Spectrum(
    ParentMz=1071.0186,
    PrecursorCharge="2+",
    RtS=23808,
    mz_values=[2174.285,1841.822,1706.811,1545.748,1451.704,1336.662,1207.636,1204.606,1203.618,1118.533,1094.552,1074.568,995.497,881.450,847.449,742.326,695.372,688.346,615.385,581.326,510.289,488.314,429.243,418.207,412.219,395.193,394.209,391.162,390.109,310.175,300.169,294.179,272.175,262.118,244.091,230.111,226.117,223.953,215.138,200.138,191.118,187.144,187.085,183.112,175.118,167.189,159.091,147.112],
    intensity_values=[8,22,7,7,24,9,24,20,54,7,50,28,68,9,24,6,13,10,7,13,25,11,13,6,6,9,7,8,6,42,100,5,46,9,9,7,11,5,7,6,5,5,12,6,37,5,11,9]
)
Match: LWFNEDELVNWNASLYK
Reliability: firm
Other contenders: none
Molecular formula: C101H141N23O29 | Precursor error: -1.8 ppm | Share of listed intensity explained: 56% | Bonds covered: 12 of 16 | Protein: Nucleoside diphosphate kinase (TRIADDRAFT_49508, B3S5J6) | Location: 131-147 | Observed mass: 2140.023 Da | Residues whose order the peaks leave open: L1-W2, F3-E5, S14-L15
Peak annotations:
- y1, 147.112
- W immonium, 159.091
- int(NE), 244.091
- int(FN), 262.118
- a2, 272.175
- b2, 300.169
- y2, 310.175
- int(FNE), 391.162
- y4, 510.289
- y5, 581.326
- y6, 695.372
- y7, 881.450
- y8, 995.497
- y9, 1094.552
- y10, 1207.636
- y11, 1336.662
- y12, 1451.704

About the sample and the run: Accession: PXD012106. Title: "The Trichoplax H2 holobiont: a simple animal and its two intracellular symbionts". Material from Trichoplax sp. H2 was analysed. Sample details: material: whole animals. Proteolysis was carried out with trypsin. The instrument was Q Exactive, and the fragmentation method was HCD.